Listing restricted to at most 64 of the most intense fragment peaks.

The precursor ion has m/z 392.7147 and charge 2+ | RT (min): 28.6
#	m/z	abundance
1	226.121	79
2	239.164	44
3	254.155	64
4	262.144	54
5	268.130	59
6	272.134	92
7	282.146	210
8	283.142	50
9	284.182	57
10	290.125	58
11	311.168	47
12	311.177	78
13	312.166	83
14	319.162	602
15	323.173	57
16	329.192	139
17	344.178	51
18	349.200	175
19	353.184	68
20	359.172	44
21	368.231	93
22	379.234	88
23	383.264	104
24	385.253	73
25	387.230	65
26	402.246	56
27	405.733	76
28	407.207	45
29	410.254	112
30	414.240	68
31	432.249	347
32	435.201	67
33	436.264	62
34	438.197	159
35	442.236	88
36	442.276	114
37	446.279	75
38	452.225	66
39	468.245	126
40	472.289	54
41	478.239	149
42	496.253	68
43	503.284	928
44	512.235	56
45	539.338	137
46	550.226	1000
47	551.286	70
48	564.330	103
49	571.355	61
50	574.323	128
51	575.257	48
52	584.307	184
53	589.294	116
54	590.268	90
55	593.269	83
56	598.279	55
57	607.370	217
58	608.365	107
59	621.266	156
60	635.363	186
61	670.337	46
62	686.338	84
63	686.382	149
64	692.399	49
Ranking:
#1 D(-18.01)LAALGDK: 90%
Explained intensity: 30%
Backbone bonds with an ion: 5 of 7
From protein: Spectrin alpha chain, non-erythrocytic 1 (SPTAN1, Q13813)
Position in protein: 1281-1288
Order taken from the database: D1-L2, D7-K8
Peak assignments: 254.155 is a3, 262.144 is y2, 282.146 is b3, 319.162 is y3, 353.184 is b4, 414.240 is y4-H2O, 432.249 is y4, 503.284 is y5, 574.323 is y6

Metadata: Taxon: Homo sapiens. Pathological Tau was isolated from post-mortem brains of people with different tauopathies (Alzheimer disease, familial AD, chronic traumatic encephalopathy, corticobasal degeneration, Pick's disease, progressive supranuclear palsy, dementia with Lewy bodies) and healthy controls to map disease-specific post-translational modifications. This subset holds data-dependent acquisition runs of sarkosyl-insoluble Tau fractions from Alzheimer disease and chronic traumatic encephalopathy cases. The peptides come from proteins digested with trypsin. The data come from timsTOF Pro.